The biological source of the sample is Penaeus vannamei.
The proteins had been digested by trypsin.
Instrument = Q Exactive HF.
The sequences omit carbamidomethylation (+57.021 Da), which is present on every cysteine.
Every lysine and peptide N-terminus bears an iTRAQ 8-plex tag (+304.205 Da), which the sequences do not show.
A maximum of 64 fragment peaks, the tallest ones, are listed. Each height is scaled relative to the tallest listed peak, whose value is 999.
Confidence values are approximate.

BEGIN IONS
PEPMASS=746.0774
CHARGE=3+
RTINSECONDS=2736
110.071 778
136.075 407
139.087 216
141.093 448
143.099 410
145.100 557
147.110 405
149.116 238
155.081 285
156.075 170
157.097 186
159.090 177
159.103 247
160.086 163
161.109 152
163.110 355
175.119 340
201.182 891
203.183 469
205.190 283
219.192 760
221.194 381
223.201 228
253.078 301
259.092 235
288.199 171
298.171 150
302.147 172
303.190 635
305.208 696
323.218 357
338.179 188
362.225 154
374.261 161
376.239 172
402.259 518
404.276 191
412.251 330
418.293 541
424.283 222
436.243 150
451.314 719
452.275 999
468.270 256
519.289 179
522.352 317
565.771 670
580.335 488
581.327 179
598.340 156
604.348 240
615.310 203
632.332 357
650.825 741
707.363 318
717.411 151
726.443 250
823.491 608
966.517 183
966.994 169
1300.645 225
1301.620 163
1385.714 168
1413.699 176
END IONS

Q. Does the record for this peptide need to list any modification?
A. No modification to report.

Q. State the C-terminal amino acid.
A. That is lysine (K).

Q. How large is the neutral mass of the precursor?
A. The neutral mass is 2235.210 Da, from (m/z − 1.00728) × 3.

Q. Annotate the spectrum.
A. 451.314 y1, 522.352 y2, 726.443 y4, 823.491 y5, 412.251 y5²⁺, 468.270 b1, 565.771 b6²⁺, 615.310 b7²⁺, 1300.645 b8, 650.825 b8²⁺, 707.363 b9²⁺, 302.147 internal PGF, 136.075 imm(Y), 305.208 whole tag

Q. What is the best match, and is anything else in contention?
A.
* YFERDDVALPGFAK (high, 99%)

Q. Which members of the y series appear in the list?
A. y1, y2, y4 and y5.

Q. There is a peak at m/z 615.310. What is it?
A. m/z 615.310 represents b7²⁺, namely the first 7 residues (YFERDDV), charge 2+.

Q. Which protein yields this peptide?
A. Ferritin (C7M84_017430, A0A423SK61), residues 37 to 50 (shared; other genes: 1).